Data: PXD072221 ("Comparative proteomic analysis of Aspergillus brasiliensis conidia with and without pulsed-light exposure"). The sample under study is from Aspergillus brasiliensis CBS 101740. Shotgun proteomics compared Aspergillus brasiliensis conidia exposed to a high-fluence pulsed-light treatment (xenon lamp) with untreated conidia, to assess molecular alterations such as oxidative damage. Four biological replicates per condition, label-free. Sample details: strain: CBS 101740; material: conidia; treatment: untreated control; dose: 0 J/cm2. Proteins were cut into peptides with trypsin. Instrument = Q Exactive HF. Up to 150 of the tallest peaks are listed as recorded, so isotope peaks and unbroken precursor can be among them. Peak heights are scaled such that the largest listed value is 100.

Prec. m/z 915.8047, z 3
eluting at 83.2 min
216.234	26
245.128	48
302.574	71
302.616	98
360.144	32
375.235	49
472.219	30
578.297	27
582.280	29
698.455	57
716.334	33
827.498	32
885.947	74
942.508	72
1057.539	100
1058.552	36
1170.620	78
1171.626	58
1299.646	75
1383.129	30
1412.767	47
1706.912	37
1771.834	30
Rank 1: TTASSVAPFIPNM[+15.9949]LEIDDEPLITVR
How sure: 0.90
PTMs: oxidation on M13
Error: -0.7 ppm
Protein: Acetoacetate decarboxylase (ASPBRDRAFT_666359, A0A1L9U340)
Measured neutral mass: 2744.392 Da
Order not fixed by the main ion series: T1-I10, P11-M13, L14-E15, P20-I22, T23-R25
Explained peaks: [(1057.54, "y9"), (1170.62, "y10"), (885.95, "y15²⁺"), (942.51, "y8"), (1171.63, "y10+i"), (698.46, "y6"), (375.24, "y3"), (245.13, "PF internal"), (1412.77, "y12"), (827.50, "y7"), (472.22, "IPNM[+15.9949] internal")]